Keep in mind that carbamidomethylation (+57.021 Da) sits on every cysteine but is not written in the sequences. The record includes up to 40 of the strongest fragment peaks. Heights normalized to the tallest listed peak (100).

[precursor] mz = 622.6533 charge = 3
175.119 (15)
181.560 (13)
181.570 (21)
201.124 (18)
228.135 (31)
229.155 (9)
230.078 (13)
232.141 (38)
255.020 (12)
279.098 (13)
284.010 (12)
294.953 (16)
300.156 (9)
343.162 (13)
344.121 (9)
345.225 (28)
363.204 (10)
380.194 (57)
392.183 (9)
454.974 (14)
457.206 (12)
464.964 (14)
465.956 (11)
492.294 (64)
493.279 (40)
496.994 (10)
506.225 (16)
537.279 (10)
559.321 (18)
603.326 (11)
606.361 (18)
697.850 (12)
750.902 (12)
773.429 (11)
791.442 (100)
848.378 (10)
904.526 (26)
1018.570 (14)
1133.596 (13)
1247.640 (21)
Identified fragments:
m/z 175.119: y1 +R
m/z 232.141: y2 +G
m/z 345.225: y3 +L
m/z 492.294: y4 +F
m/z 791.442: y6 +K[Acetyl]E
m/z 904.526: y7 +L
m/z 1018.570: y8 +N
m/z 1133.596: y9 +D
m/z 1247.640: y10 +N
m/z 228.135: b3 +GGL
m/z 506.225: b5 +YD
m/z 848.378: b8 +IND
m/z 603.326: y5-H2O
m/z 773.429: y6-H2O
m/z 230.078: internal-ND
m/z 279.098: internal-YD
m/z 300.156: internal-K[Acetyl]E
m/z 343.162: internal-DIN
m/z 344.121: internal-NDN
m/z 392.183: internal-LYD
m/z 457.206: internal-INDN
Peptide: GGLYDINDNLK[Acetyl]EFLGR [0.99]
Explained intensity: 59% | Protein match: Saccharolysin (PRD1, P25375) | Precursor neutral mass: 1864.938 Da

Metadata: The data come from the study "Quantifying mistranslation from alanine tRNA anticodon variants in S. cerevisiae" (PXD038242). The sample was sourced from Saccharomyces cerevisiae. Sample conditions: material: cells; medium: medium lacking leucine and uracil. The peptides result from digestion with trypsin. Fragmentation was carried out by HCD, with Orbitrap Eclipse as the instrument.